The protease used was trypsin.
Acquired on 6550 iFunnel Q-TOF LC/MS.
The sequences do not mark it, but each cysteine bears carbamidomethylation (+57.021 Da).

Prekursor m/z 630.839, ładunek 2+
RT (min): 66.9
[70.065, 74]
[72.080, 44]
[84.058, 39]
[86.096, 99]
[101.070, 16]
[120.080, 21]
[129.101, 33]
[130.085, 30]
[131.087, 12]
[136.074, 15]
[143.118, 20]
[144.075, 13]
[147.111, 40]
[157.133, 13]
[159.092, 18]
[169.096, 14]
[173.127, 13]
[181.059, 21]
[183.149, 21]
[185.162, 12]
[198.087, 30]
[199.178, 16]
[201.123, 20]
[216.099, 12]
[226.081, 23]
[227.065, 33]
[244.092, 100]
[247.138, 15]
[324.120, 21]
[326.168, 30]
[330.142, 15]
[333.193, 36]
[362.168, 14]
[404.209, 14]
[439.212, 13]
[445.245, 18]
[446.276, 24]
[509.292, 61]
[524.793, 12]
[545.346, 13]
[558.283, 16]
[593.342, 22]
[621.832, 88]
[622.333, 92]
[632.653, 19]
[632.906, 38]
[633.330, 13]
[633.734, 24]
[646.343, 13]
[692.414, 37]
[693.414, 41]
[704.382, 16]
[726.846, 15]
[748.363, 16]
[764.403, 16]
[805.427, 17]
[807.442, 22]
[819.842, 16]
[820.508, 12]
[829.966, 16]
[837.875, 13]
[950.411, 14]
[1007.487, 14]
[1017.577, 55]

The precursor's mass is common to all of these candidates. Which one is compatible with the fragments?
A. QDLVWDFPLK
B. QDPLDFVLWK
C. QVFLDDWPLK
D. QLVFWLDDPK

The answer is B. Matching b and y ions: 5 for A, 9 for B, 1 for C and 1 for D.

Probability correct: 90%
Interpreted peaks: imm P at 70.07 | imm V at 72.08 | imm L/I at 86.10 | a1 at 101.07 | imm F at 120.08 | y1-H2O at 129.10 | y1-NH3 at 130.09 | y1 at 147.11 | imm W at 159.09 | a2 at 216.10 | b2-H2O at 226.08 | b2-NH3 at 227.07 | b2 at 244.09 | b3-NH3 at 324.12 | y2 at 333.19 | y3 at 446.28 | y8++ at 509.29 | y4 at 545.35 | precursor-H2O++ at 621.83 | precursor-H2O++ isotope at 622.33 | y5 at 692.41 | y6 at 807.44 | y8 at 1017.58